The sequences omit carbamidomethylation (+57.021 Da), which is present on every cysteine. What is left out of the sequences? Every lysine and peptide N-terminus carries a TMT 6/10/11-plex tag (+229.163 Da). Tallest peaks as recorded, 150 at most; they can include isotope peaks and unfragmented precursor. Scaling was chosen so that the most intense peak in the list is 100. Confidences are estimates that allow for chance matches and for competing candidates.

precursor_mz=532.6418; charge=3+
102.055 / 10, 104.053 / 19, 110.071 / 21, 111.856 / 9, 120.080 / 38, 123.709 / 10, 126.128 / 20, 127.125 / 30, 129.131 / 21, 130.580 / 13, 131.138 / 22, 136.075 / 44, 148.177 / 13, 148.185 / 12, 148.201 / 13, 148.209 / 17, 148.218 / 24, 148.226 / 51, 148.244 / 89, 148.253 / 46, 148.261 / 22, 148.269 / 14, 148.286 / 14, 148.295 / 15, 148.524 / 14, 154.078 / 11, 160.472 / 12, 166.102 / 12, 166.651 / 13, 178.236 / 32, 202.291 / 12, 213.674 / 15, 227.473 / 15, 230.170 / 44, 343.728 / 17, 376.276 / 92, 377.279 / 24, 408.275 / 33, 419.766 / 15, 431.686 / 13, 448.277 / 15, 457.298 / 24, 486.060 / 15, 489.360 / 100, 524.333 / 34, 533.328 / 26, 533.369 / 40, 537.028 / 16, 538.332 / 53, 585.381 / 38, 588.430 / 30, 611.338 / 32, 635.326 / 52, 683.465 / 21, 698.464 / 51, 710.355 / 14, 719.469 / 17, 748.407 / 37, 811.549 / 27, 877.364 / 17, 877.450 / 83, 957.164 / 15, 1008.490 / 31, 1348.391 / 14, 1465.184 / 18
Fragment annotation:
y1: 376.276
y2: 489.360
y3: 588.430
y4: 719.469
b3: 635.326
b4: 748.407
b5: 877.450
b6: 1008.490
immonium E: 102.055
immonium M: 104.053
immonium F: 120.080
cleaved tag: 230.170
tag reporter: 126.128
tag reporter: 127.125
tag reporter: 129.131
tag reporter: 131.138
y1 13C: 377.279
Candidate: FEELEMVLK
Probability correct: 99%
Modifications: only the fixed ones; Molecular formula: C68[13C]8H124N12[15N]2O20S; Theoretical neutral mass: 1594.9046 Da; Intensity explained: 38%; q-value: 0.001; Measured neutral mass: 1594.904 Da; Stretches of unproven order: F1-E3

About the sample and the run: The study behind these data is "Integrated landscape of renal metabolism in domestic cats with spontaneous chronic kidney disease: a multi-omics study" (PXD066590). In terms of species, the sample is from Felis catus. Recorded for this sample: material: kidney medulla. Digest: trypsin. The instrument was Orbitrap Fusion Lumos.